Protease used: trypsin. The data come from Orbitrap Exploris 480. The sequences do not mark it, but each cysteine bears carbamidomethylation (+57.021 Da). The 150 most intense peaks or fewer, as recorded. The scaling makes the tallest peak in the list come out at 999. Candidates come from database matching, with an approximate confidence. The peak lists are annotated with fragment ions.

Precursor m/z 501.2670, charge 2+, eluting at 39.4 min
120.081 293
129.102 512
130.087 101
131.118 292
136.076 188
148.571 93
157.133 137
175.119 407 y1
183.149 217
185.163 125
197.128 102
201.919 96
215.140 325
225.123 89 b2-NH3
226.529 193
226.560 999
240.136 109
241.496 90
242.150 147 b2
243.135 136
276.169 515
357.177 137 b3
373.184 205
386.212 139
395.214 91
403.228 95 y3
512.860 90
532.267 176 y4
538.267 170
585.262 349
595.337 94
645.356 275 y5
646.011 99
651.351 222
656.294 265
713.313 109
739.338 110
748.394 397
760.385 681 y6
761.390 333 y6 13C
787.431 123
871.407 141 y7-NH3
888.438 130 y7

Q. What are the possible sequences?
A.
  LQDLELDR: very strong, 99%

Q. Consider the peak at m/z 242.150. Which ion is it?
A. The peak at m/z 242.150 belongs to b2, i.e. the first 2 residues (LQ), charge 1+.

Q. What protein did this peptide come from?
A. Uncharacterized protein (FOMPIDRAFT_1047580, S8EE71, Fomitopsis schrenkii), residues 179 to 186.

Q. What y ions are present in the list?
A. y1, y3, y4, y5, y6 and y7.